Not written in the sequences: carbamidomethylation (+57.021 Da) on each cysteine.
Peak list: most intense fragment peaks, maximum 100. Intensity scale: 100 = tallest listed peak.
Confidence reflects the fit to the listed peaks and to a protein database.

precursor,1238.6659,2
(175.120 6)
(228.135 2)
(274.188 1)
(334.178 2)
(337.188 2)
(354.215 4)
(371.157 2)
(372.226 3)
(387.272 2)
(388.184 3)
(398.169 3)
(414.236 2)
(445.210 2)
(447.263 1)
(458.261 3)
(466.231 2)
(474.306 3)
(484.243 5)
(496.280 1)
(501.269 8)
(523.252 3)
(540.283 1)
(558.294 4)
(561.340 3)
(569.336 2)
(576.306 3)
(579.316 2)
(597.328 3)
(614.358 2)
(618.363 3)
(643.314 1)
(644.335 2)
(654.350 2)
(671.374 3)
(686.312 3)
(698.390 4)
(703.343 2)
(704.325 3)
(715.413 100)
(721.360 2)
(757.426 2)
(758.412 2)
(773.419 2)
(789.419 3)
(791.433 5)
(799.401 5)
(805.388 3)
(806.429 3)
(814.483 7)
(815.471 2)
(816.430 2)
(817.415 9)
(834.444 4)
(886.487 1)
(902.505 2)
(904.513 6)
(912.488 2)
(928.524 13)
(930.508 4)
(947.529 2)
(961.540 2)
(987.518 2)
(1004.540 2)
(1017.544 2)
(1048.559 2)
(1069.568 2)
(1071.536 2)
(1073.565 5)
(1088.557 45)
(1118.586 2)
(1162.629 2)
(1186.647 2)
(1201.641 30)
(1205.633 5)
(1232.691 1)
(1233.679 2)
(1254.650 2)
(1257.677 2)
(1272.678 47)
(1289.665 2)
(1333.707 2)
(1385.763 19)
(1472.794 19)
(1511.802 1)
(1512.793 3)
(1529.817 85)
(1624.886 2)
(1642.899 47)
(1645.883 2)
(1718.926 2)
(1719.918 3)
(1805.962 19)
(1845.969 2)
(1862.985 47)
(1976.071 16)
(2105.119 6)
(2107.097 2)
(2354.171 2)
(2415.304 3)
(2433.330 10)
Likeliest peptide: LSK[Carbamyl]ELGYLGSLAICNVPGSSLVR [90%]
Modified residues: carbamylation on K3
Calculated mass: 2475.3155 Da
Precursor error: +0.7 ppm
Explained intensity: 82%
Backbone bonds with an ion: 20 of 22
Measured neutral mass: 2475.317 Da
Annotated peaks: {"y1": 175.12, "y2": 274.19, "y3": 387.27, "y4": 474.31, "y5": 561.34, "y6": 618.36, "y7": 715.41, "y8": 814.48, "y9": 928.52, "y10": 1088.56, "y11": 1201.64, "y12": 1272.68, "y13": 1385.76, "y14": 1472.79, "y15": 1529.82, "y16": 1642.90, "y17": 1805.96, "y18": 1862.99, "y19": 1976.07, "y20": 2105.12, "b3": 372.23, "b4": 501.27, "b5": 614.36, "b6": 671.37, "b7": 834.44, "b8": 947.53, "b9": 1004.54, "y7-17": 698.39, "y10-17": 1071.54, "y15-18": 1511.80, "y15-17": 1512.79, "y16-18": 1624.89, "y18-17": 1845.97, "b3-18": 354.22, "b4-17": 484.24, "b5-17": 597.33, "b6-17": 654.35, "b7-18": 816.43, "b7-17": 817.42, "b9-17": 987.52, "b10-18": 1073.57, "b11-18": 1186.65, "b12-18": 1257.68, "internal LGY": 334.18, "internal SK[Carbamyl]E": 388.18, "internal K[Carbamyl]EL": 414.24, "internal LGYL": 447.26}

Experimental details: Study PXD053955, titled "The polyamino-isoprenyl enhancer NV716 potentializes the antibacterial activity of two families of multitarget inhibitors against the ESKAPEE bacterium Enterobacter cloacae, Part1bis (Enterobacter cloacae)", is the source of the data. The sample is from Enterobacter cloacae. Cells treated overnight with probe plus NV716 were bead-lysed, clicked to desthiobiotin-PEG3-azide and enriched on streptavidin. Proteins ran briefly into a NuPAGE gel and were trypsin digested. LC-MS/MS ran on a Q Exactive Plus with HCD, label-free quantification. Sample conditions: strain: ATCC 23355; material: cell lysate; extract: streptavidin enrichment of click-labelled proteins. Enzyme used for proteolysis: trypsin. What were the spectra measured on? Q Exactive Plus. Fragment m/z values are singly charged equivalents where a charge could be assigned, and as recorded otherwise.